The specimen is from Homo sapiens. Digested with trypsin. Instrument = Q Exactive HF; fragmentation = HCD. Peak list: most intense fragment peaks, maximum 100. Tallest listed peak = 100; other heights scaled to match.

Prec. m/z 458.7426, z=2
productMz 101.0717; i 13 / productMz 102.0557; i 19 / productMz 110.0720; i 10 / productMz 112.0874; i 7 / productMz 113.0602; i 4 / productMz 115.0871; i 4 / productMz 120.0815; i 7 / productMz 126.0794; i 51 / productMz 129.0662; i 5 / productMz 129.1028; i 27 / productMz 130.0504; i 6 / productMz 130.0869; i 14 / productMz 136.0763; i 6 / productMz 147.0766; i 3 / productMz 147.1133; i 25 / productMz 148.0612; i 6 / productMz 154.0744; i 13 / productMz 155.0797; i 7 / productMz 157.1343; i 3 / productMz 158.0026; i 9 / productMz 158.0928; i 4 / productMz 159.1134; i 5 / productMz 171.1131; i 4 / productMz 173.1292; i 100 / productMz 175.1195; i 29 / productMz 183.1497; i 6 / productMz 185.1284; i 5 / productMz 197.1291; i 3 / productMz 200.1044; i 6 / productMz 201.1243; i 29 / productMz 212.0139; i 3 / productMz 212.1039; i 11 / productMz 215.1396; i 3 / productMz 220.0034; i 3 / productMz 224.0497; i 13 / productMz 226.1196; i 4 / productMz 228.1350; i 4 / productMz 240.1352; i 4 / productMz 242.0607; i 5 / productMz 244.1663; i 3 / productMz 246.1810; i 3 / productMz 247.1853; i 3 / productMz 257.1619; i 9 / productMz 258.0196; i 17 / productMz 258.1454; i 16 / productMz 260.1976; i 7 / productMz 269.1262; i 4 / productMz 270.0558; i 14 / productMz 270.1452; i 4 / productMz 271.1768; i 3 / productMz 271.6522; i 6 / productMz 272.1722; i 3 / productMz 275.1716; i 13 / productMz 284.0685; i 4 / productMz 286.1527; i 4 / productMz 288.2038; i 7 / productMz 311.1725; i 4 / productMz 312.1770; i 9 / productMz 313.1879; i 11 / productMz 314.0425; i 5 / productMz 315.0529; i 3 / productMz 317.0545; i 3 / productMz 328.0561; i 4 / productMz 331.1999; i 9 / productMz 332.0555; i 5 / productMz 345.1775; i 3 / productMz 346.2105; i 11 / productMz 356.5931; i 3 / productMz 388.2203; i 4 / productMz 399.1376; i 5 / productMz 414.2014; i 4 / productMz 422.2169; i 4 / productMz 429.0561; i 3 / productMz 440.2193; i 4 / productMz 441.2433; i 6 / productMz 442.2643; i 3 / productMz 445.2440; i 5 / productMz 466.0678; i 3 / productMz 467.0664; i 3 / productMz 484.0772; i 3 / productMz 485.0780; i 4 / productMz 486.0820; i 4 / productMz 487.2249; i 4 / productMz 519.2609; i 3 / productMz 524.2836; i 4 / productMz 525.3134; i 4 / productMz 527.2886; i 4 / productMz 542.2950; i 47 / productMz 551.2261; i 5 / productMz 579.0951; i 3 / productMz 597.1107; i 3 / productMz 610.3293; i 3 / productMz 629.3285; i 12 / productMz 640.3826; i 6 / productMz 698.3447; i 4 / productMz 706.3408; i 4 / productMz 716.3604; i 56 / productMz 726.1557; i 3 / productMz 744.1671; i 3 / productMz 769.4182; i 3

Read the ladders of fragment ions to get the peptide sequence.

From precursor m/z 458.7426 and charge 2+, the neutral mass comes to 915.471 Da.

y ladder, starting at 19.018 for water plus a proton, read from the C-terminus:
y1 147.1133: +128.0955 = K
y3 331.1999: +184.0866 = possibly P + S
y4 388.2203: +57.0204 = G
y5 445.2440: +57.0237 = G
y6 542.2950: +97.0510 = P
y7 629.3285: +87.0335 = S
y8 716.3604: +87.0319 = S
From the end of the y ladder to the whole peptide (MH+): 200.12 = possibly L/I + S, or T + V

So far the sequence reads <200.12>SSPGG<184.0866>K, with masses in place of the unread parts.

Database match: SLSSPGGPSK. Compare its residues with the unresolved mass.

SL accounts for the 200.12 gap (calc. 200.116).
PS accounts for the 184.0866 gap (calc. 184.085).
The whole peptide comes to 915.466 Da, against 915.471 measured.

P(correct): 0.99
Identified fragments:
147.1133	y1
331.1999	y3
388.2203	y4
445.2440	y5
542.2950	y6
271.6522	y6(2+)
629.3285	y7
716.3604	y8
201.1243	b2
129.1028	y1-H2O
130.0869	y1-NH3
313.1879	y3-H2O
524.2836	y6-H2O
698.3447	y8-H2O
270.1452	b3-H2O
173.1292	a2
212.1039	int. PGG